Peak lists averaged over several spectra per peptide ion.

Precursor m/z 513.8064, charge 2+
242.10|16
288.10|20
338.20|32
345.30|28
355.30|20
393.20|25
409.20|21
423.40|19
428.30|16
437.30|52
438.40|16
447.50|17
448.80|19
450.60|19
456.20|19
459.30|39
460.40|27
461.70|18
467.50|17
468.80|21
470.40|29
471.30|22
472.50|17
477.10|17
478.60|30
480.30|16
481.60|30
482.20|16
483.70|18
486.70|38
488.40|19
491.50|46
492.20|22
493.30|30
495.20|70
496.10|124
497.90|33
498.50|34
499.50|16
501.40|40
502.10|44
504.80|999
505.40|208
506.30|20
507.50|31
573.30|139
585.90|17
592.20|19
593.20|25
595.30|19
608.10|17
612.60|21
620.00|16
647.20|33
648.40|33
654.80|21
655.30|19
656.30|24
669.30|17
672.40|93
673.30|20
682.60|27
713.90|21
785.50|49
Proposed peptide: QLIVNNGLR (prob. 0.99)
Protein: Ribose-5-phosphate isomerase (rki1, Q9UTL3) | Organism: Schizosaccharomyces pombe | Order taken from the database: Q1-L2, G7-R9
What each peak is:
338.20,b3-17
345.30,y3
437.30,b4-17
438.40,b4-17 isotope
459.30,y4
504.80,parent-18^2+
573.30,y5
672.40,y6
673.30,y6 isotope
785.50,y7

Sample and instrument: Organism: Schizosaccharomyces pombe. The spectra were recorded with CID fragmentation. Fragments were measured at unit resolution, so match them within 0.5 m/z.